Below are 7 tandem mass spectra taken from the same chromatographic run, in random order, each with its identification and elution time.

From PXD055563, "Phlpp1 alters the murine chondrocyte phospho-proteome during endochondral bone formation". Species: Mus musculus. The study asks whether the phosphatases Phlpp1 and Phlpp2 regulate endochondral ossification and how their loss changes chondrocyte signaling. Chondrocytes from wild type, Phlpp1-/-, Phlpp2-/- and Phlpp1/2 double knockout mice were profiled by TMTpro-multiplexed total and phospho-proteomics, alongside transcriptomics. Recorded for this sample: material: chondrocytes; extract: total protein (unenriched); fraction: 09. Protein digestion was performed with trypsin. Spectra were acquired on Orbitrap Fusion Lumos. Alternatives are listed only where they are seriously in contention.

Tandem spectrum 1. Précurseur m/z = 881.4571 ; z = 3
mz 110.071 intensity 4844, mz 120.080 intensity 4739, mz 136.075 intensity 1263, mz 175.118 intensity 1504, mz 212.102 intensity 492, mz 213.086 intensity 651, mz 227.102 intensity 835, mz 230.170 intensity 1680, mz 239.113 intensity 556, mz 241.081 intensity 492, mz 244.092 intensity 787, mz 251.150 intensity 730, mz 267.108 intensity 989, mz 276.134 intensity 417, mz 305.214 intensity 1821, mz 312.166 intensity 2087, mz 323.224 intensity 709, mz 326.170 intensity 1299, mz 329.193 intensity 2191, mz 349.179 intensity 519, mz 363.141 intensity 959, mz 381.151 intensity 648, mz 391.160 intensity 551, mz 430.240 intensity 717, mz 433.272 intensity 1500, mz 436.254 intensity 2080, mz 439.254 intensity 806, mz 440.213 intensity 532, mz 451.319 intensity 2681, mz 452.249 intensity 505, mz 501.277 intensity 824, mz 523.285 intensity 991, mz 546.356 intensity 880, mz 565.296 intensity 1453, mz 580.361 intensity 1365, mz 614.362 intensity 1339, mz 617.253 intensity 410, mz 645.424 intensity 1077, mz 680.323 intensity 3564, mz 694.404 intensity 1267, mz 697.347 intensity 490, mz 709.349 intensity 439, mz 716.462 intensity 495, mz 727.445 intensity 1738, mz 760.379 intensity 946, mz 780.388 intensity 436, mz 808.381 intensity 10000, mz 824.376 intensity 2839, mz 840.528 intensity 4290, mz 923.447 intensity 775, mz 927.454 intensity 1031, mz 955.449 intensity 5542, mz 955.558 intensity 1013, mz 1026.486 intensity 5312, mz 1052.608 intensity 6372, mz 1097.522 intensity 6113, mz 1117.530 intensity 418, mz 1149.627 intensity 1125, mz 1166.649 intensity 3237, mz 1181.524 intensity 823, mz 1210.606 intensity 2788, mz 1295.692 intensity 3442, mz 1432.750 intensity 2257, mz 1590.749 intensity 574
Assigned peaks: 175.118 -> y1+ +R, 329.193 -> y3+ +PG, 430.240 -> y4+ +T, 501.277 -> y5+ +A, 614.362 -> y6+ +I, 727.445 -> y7+ +I, 840.528 -> y8+ +I, 955.558 -> y9+ +D, 1052.608 -> y10+ +P, 1166.649 -> y11+ +N, 1295.692 -> y12+ +E, 1432.750 -> y13+ +H, 436.254 -> b1+ +(tmtpro)-M, 565.296 -> b2+ +E, 680.323 -> b3+ +D, 808.381 -> b4+ +Q, 955.449 -> b5+ +F, 1026.486 -> b6+ +A, 1097.522 -> b7+ +A, 1210.606 -> b8+ +L, 1590.749 -> b11+ +HEN, 312.166 -> y3-NH3+, 1149.627 -> y11-NH3+, 780.388 -> a4+, 927.454 -> a5+, 212.102 -> internal NP, 213.086 -> internal PD, 239.113 -> internal HE-CO, 244.092 -> internal DQ, 251.150 -> internal LH, 267.108 -> internal HE, 276.134 -> internal QF, 326.170 -> internal PDI, 363.141 -> internal HEN-H2O, 381.151 -> internal HEN, 391.160 -> internal DQF, 439.254 -> internal PDII, 440.213 -> internal NPDI, 110.071 -> imm. H, 120.080 -> imm. F, 305.214 -> tag ion
Ranking:
#1 (tmtpro)-MEDQFAALHENPDIIIATPGR, 0.99
Likely co-fragmented peptide: (tmtpro)-M(ox)AADDVEEYMIERPEPEFQDLNEK(tmtpro), charge 4, m/z 881.43; its peaks: 451.319 -> y1+, 523.285 -> b2+, 580.361 -> y2+, 694.404 -> y3+, 709.349 -> b4+, 824.376 -> b5+, 923.447 -> b6+, 1181.524 -> b8+
RT (min): 97.0

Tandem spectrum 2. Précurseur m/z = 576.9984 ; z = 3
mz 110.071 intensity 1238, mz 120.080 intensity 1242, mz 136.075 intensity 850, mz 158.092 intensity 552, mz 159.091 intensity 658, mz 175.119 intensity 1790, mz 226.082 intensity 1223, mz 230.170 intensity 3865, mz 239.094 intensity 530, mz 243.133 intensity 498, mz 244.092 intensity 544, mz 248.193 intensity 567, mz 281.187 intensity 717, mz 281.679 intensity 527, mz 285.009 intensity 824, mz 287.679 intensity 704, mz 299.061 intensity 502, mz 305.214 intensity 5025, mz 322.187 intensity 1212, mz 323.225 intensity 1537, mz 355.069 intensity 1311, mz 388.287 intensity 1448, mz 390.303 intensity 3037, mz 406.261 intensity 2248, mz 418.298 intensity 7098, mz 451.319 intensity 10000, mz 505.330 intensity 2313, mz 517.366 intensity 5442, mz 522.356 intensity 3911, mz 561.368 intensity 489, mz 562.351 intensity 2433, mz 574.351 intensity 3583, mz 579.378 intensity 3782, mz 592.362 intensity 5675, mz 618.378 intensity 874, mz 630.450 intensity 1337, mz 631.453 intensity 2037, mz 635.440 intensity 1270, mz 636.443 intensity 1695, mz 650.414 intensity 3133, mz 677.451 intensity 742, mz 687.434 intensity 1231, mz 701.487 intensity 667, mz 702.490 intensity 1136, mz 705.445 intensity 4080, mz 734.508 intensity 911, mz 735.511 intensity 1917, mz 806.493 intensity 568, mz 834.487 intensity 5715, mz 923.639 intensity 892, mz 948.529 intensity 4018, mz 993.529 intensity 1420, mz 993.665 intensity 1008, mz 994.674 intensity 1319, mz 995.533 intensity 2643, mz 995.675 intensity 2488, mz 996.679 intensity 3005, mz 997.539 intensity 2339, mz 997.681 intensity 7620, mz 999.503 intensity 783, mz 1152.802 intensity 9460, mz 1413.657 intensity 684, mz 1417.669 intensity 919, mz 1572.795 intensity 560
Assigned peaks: 451.319 -> y1+ +K(tmtpro), 579.378 -> y2+ +Q, 650.414 -> y3+ +A, 406.261 -> b1+ +(tmtpro)-T, 505.330 -> b2+ +V, 592.362 -> b3+ +S, 705.445 -> b4+ +L, 834.487 -> b5+ +E, 948.529 -> b6+ +N, 561.368 -> y2-H2O+, 562.351 -> y2-NH3+, 281.679 -> y2-NH3++, 574.351 -> b3-H2O+, 687.434 -> b4-H2O+, 677.451 -> a4+, 806.493 -> a5+, 305.214 -> tag ion
Ranking:
#1 (tmtpro)-TVSLENMAQK(tmtpro), 0.99
RT (min): 76.8

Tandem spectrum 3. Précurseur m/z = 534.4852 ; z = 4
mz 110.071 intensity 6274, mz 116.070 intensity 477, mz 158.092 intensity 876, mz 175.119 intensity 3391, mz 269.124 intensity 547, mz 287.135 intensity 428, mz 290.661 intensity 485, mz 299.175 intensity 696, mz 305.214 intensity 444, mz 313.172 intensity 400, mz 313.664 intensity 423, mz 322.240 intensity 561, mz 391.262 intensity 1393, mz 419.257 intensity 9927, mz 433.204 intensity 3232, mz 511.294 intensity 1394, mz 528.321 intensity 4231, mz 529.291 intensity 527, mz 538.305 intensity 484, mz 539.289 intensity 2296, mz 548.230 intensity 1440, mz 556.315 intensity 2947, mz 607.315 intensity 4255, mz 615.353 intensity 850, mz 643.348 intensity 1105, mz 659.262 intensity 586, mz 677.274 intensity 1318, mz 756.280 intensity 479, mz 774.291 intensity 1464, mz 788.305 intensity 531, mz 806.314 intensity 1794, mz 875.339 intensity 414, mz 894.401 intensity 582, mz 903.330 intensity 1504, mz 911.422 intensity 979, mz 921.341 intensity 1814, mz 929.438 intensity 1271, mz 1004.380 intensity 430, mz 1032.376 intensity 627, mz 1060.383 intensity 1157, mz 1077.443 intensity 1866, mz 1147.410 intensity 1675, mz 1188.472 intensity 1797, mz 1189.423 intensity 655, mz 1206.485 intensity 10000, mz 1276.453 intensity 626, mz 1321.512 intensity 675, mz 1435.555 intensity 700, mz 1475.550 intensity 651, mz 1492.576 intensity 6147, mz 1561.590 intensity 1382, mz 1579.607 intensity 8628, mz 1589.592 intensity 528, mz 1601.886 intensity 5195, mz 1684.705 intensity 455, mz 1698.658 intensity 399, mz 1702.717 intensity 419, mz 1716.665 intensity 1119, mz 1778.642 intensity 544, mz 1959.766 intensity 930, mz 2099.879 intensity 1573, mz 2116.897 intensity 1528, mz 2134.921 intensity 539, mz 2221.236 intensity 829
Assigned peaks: 175.119 -> y1+ +R, 433.204 -> y3+ +EE, 548.230 -> y4+ +D, 677.274 -> y5+ +E, 806.314 -> y6+ +E, 921.341 -> y7+ +D, 1077.443 -> y8+ +R, 1206.485 -> y9+ +E, 1321.512 -> y10+ +D, 1435.555 -> y11+ +N, 1492.576 -> y12+ +G, 1579.607 -> y13+ +S, 1716.665 -> y14+ +H, 419.257 -> b1+ +(tmtpro)-N, 556.315 -> b2+ +H, 643.348 -> b3+ +S, 929.438 -> b6+ +GND, 1702.717 -> b12+, 158.092 -> y1-NH3+, 287.135 -> y2-NH3+, 659.262 -> y5-H2O+, 788.305 -> y6-H2O+, 903.330 -> y7-H2O+, 1188.472 -> y9-H2O+, 1475.550 -> y12-NH3+, 1561.590 -> y13-H2O+, 1698.658 -> y14-H2O+, 538.305 -> b2-H2O+, 539.289 -> b2-NH3+, 313.172 -> b3-H2O++, 313.664 -> b3-NH3++, 911.422 -> b6-H2O+, 1684.705 -> b12-H2O+, 391.262 -> a1+, 528.321 -> a2+, 615.353 -> a3+, 2134.921 -> precursor+, 110.071 -> imm. H, 305.214 -> tag ion
Ranking:
#1 (tmtpro)-NHSGNDERDEEDEER, 0.99
RT (min): 11.5

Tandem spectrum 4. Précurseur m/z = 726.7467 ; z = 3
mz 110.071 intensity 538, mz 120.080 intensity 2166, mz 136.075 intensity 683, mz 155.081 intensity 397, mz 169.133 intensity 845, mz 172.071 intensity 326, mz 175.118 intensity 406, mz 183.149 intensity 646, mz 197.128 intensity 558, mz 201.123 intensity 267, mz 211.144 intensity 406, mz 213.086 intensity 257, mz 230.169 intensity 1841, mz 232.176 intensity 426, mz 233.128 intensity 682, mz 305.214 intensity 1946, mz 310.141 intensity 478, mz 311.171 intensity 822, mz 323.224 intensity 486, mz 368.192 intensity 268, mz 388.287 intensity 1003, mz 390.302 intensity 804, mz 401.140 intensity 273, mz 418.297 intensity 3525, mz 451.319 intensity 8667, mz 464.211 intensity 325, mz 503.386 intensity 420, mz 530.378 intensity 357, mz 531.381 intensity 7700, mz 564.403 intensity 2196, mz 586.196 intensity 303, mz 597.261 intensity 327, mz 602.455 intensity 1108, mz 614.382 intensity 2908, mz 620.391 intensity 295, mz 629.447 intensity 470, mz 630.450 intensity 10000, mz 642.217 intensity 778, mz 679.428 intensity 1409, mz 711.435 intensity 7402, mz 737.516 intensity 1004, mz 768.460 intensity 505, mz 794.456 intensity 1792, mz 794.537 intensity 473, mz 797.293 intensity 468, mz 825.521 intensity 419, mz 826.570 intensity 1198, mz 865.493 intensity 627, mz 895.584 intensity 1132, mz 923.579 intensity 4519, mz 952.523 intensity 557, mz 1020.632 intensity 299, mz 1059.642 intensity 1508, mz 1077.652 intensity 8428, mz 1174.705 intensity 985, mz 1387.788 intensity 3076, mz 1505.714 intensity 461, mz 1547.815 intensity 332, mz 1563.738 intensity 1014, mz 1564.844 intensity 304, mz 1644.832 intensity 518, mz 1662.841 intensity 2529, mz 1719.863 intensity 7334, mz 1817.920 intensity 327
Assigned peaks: 451.319 -> y1+ +K(tmtpro), 564.403 -> y2+ +L, 679.428 -> y3+ +D, 794.456 -> y4+ +D, 865.493 -> y5+ +A, 952.523 -> y6+ +S, 418.297 -> b1+ +(tmtpro)-L, 531.381 -> b2+ +L, 630.450 -> b3+ +V, 826.570 -> b5+ +PV, 923.579 -> b6-NH3+, 390.302 -> a1+, 503.386 -> a2+, 602.455 -> a3+, 169.133 -> internal VP-CO, 172.071 -> internal NG, 197.128 -> internal VP, 311.171 -> internal PVN, 368.192 -> internal PVNG, 401.140 -> internal NGND, 597.261 -> internal PVNGND, 305.214 -> tag ion
Ranking:
#1 (tmtpro)-LLVPVNGNDSADDLK(tmtpro), 0.99
Likely co-fragmented peptide: (tmtpro)-K(tmtpro)GEPGPPDC(cam)DGPLFLPYK(tmtpro), charge 4, m/z 725.65; its peaks: 614.382 -> y2+, 711.435 -> y3+, 794.537 -> b2+, 1020.632 -> b4+, 1077.652 -> b5+, 1174.705 -> b6+
RT (min): 95.4

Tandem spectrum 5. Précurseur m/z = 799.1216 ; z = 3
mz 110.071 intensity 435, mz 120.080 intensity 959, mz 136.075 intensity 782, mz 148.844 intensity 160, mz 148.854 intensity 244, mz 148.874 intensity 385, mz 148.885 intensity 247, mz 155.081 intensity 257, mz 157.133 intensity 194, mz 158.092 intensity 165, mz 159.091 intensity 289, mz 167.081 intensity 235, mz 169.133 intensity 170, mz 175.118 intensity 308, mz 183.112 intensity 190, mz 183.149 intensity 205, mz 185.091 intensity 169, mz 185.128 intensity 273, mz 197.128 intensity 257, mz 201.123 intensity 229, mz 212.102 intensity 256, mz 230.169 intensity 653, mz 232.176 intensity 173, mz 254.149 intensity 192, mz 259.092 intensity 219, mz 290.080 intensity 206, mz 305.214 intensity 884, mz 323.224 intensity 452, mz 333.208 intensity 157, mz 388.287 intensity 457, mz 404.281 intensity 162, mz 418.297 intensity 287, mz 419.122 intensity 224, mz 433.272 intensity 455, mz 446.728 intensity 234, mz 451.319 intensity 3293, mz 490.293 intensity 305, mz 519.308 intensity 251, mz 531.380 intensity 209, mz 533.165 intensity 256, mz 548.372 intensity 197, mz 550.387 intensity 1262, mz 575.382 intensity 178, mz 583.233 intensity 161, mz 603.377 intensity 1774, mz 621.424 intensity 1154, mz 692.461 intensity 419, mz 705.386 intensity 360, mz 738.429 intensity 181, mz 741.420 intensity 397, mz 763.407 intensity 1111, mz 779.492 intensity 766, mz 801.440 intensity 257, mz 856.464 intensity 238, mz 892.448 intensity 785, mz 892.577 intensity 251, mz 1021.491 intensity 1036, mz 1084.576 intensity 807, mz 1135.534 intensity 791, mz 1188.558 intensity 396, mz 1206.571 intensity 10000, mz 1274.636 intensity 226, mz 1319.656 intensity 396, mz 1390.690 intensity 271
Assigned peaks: 451.319 -> y1+ +K(tmtpro), 550.387 -> y2+ +V, 621.424 -> y3+ +A, 692.461 -> y4+ +A, 779.492 -> y5+ +S, 892.577 -> y6+ +L, 433.272 -> b1+ +(tmtpro)-Q, 490.293 -> b2+ +G, 603.377 -> b3+ +I, 763.407 -> b4+ +C(cam), 892.448 -> b5+ +E, 1021.491 -> b6+ +E, 1135.534 -> b7+ +N, 1206.571 -> b8+ +A, 1319.656 -> b9+ +I, 1390.690 -> b10+ +A, 1188.558 -> b8-H2O+, 575.382 -> a3+, 157.133 -> internal AI-CO, 183.112 -> internal LS-H2O, 185.128 -> internal AI, 201.123 -> internal LS, 259.092 -> internal EE, 290.080 -> internal C(cam)E, 419.122 -> internal C(cam)EE, 533.165 -> internal C(cam)EEN, 305.214 -> tag ion
Ranking:
#1 (tmtpro)-QGIC(cam)EENAIALLSAAVK(tmtpro), 0.99
RT (min): 118.6

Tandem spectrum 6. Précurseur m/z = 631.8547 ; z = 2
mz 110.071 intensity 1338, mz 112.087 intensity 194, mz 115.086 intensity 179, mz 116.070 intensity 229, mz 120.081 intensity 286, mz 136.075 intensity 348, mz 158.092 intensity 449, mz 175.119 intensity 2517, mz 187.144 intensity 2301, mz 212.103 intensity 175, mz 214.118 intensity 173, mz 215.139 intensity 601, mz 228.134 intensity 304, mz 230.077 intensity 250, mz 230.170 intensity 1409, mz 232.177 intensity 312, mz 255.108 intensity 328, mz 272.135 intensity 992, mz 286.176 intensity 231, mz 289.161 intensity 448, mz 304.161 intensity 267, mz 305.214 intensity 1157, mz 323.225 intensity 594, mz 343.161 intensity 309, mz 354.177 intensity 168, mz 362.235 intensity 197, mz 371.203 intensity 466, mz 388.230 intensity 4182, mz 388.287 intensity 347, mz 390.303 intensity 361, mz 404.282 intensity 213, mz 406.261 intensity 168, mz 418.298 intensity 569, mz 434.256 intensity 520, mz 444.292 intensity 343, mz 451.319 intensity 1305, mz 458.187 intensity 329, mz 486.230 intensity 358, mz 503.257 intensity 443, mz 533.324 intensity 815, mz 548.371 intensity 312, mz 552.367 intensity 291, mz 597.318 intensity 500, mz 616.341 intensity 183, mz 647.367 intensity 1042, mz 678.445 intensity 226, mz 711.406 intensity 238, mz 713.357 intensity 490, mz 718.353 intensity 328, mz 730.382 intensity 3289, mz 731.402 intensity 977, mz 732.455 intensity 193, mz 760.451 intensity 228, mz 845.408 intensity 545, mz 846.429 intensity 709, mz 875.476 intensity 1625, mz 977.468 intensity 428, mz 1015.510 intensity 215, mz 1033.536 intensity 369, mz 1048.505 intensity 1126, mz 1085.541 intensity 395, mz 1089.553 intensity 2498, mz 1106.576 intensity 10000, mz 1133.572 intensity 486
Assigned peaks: 175.119 -> y1+ +R, 289.161 -> y2+ +N, 388.230 -> y3+ +V, 503.257 -> y4+ +D, 616.341 -> y5+ +L, 730.382 -> y6+ +N, 845.408 -> y7+ +D, 418.298 -> b1+ +(tmtpro)-I, 533.324 -> b2+ +D, 647.367 -> b3+ +N, 760.451 -> b4+ +L, 875.476 -> b5+ +D, 158.092 -> y1-NH3+, 272.135 -> y2-NH3+, 371.203 -> y3-NH3+, 486.230 -> y4-NH3+, 713.357 -> y6-NH3+, 390.303 -> a1+, 732.455 -> a4+, 343.161 -> internal DNL, 458.187 -> internal DNLD, 112.087 -> imm. R-NH3, 305.214 -> tag ion
Ranking:
#1 (tmtpro)-IDNLDVNR, 0.99
RT (min): 61.7

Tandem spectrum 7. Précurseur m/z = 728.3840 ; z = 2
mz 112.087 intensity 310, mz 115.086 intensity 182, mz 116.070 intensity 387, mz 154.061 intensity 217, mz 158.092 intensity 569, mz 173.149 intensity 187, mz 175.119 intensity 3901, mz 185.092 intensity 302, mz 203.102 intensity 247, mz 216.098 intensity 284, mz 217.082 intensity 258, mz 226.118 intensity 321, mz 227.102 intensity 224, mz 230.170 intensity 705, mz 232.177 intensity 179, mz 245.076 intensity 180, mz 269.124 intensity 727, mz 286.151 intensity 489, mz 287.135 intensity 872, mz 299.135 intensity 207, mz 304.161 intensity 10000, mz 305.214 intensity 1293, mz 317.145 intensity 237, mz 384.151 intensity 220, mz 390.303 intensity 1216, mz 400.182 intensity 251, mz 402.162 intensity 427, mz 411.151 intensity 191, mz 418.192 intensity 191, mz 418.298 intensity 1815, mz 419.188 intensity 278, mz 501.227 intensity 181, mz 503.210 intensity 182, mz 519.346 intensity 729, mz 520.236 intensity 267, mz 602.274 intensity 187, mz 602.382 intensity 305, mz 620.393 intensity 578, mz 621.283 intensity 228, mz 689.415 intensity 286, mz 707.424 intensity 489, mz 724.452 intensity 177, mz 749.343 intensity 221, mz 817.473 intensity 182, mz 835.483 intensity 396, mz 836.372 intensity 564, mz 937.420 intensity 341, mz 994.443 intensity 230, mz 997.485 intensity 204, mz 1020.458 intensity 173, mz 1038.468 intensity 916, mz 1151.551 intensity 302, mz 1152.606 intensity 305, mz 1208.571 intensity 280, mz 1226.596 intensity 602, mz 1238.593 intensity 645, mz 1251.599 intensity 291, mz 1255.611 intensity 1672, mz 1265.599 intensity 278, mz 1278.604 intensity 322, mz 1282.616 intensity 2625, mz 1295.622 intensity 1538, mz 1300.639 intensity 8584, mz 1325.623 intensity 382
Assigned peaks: 175.119 -> y1+ +R, 304.161 -> y2+ +E, 419.188 -> y3+ +D, 520.236 -> y4+ +T, 621.283 -> y5+ +T, 749.343 -> y6+ +Q, 836.372 -> y7+ +S, 937.420 -> y8+ +T, 1038.468 -> y9+ +T, 418.298 -> b1+ +(tmtpro)-I, 519.346 -> b2+ +T, 620.393 -> b3+ +T, 707.424 -> b4+ +S, 835.483 -> b5+ +Q, 1152.606 -> b8+ +TTD, 158.092 -> y1-NH3+, 286.151 -> y2-H2O+, 287.135 -> y2-NH3+, 402.162 -> y3-NH3+, 503.210 -> y4-NH3+, 1020.458 -> y9-H2O+, 602.382 -> b3-H2O+, 689.415 -> b4-H2O+, 817.473 -> b5-H2O+, 390.303 -> a1+, 185.092 -> internal TT-H2O, 203.102 -> internal TT, 216.098 -> internal SQ, 217.082 -> internal TD, 245.076 -> internal DE, 299.135 -> internal TSQ-H2O, 317.145 -> internal TSQ, 418.192 -> internal TTSQ, 112.087 -> imm. R-NH3, 305.214 -> tag ion
Ranking:
#1 (tmtpro)-ITTSQTTDER, 0.99
RT (min): 37.6